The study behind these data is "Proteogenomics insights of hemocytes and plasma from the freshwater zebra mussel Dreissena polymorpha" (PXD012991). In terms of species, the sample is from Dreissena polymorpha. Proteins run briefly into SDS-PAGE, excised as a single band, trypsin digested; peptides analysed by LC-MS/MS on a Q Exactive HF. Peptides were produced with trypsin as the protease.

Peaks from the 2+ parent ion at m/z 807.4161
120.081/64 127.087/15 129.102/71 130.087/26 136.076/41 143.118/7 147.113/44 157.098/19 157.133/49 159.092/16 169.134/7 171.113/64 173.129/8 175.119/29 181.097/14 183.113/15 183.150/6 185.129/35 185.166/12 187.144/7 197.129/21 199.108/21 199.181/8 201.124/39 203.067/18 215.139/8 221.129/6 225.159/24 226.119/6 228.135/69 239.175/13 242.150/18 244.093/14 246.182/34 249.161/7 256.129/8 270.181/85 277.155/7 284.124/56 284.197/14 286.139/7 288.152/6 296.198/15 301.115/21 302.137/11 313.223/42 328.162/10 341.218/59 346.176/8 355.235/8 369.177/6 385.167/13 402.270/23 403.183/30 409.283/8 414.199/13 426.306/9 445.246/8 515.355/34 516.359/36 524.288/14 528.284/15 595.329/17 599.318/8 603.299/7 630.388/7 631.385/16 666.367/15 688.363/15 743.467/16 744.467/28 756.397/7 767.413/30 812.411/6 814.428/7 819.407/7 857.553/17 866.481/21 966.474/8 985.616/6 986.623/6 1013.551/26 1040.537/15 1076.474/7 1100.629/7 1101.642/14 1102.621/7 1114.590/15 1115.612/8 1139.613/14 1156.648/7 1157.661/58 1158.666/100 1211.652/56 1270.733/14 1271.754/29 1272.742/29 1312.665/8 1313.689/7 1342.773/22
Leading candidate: DSVTPTFVTAAMFVK
Estimated probability: 99%
Monoisotopic mass: 1612.8171 Da
Matched intensity: 27%
Bond coverage: 12 of 14
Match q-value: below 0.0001
Observed mass: 1612.818 Da
Order taken from the database: D1-S2, M12-F13
Identified fragments: [(147.113, "y1"), (246.182, "y2"), (524.288, "y4"), (595.329, "y5"), (666.367, "y6"), (767.413, "y7"), (866.481, "y8"), (1013.551, "y9"), (1114.590, "y10"), (1211.652, "y11"), (203.067, "b2"), (302.137, "b3"), (403.183, "b4"), (129.102, "y1-H2O"), (130.087, "y1-NH3"), (284.124, "b3-H2O"), (346.176, "internal PTF"), (445.246, "internal PTFV"), (120.081, "immonium F")]